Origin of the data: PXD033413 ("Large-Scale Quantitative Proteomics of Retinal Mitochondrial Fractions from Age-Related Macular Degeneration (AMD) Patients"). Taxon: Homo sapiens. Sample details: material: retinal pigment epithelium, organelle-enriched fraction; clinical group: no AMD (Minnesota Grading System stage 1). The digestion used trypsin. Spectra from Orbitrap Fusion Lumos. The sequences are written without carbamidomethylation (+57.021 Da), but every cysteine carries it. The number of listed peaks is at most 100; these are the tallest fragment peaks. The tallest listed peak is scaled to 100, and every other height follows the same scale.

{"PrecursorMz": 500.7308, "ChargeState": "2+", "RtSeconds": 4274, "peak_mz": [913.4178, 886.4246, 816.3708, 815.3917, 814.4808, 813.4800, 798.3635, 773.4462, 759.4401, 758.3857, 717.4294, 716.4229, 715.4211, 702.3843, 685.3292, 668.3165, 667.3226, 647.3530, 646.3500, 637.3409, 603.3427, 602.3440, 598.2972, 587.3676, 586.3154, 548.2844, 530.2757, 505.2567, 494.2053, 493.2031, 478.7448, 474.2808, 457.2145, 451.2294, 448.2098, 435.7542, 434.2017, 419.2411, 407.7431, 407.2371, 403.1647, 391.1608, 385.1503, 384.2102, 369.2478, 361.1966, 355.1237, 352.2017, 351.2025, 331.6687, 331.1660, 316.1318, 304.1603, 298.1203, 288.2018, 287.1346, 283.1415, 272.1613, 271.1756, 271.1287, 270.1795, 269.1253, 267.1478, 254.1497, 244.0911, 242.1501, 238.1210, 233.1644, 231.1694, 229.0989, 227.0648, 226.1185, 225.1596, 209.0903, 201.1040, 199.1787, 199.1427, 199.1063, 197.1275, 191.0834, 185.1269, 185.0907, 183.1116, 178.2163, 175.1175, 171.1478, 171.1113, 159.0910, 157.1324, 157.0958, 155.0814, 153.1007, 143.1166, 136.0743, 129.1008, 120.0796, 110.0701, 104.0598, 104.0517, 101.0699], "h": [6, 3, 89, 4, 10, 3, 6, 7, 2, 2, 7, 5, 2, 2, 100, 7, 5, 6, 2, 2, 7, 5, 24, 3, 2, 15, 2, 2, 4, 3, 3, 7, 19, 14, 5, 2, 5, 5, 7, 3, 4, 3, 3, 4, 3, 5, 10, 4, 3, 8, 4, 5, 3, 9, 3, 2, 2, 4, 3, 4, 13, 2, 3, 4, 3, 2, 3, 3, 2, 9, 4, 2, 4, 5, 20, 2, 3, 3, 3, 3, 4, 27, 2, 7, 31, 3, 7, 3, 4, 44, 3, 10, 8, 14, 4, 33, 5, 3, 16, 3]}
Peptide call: SPMSFFER
Confidence: 99%
Runners-up: -
Elemental formula: C45H65N11O13S
Precursor mass error: -1.4 ppm
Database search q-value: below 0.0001
From protein: Multidrug resistance-associated protein 1 (ABCC1, P33527)
Protein positions: 1059-1066
Organism: Homo sapiens
Measured neutral mass: 999.447 Da
Fragment assignments: immonium M at 104.0517 | immonium F at 120.0796 | a2 at 157.0958 | y1 at 175.1175 | b2 at 185.0907 | int. PM-28 at 201.1040 | int. PM at 229.0989 | y2-17 at 287.1346 | b3-18 at 298.1203 | y2 at 304.1603 | b3 at 316.1318 | b4-18 at 385.1503 | b4 at 403.1647 | y3-17 at 434.2017 | y7-18^2+ at 448.2098 | y3 at 451.2294 | y7^2+ at 457.2145 | y4 at 598.2972 | y5-18 at 667.3226 | y5 at 685.3292 | y6-18 at 798.3635 | y6 at 816.3708 | y7 at 913.4178